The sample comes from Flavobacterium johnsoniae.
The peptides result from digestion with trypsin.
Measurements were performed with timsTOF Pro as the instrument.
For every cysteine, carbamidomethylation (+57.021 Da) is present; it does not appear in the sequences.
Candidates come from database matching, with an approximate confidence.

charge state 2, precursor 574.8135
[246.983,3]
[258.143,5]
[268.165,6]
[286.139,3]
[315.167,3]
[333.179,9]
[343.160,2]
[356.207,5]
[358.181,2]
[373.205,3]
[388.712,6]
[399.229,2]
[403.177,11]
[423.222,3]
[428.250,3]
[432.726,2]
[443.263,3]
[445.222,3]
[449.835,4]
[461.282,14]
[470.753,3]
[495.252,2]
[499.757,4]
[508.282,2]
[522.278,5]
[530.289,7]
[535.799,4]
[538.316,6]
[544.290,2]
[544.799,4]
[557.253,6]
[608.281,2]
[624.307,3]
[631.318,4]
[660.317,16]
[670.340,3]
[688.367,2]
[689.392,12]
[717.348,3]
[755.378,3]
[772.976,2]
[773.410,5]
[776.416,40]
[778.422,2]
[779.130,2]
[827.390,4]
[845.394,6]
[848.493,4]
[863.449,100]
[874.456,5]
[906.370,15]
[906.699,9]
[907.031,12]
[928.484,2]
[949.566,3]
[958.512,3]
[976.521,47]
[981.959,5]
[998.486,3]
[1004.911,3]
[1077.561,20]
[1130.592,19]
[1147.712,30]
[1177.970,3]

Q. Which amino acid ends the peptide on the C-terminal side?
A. It is lysine (K).

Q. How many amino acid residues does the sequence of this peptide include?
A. A total of 11 residues.

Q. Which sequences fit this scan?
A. ATLSSDIKEGK
How sure: firm

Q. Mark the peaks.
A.
- internal KE, 258.143
- b3-18, 268.165
- y3-18, 315.167
- y3, 333.179
- b4, 373.205
- y7^2, 388.712
- y8-18^2, 423.222
- internal IKEG, 428.250
- y4-18, 443.263
- y10-18^2, 530.289
- b6-18, 557.253
- b7-18, 670.340
- y6, 689.392
- y7, 776.416
- y8, 863.449
- y9-18, 958.512
- y9, 976.521
- y10, 1077.561

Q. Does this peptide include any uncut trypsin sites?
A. 1 altogether: after K8.

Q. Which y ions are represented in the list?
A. y3, y6, y7, y8, y9 and y10.

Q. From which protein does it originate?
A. Glutathione hydrolase proenzyme (BKM63_21675, A0A1J7C2X1), residues 350 to 360 (other genes whose proteins hold it: 1).

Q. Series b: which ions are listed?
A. b4.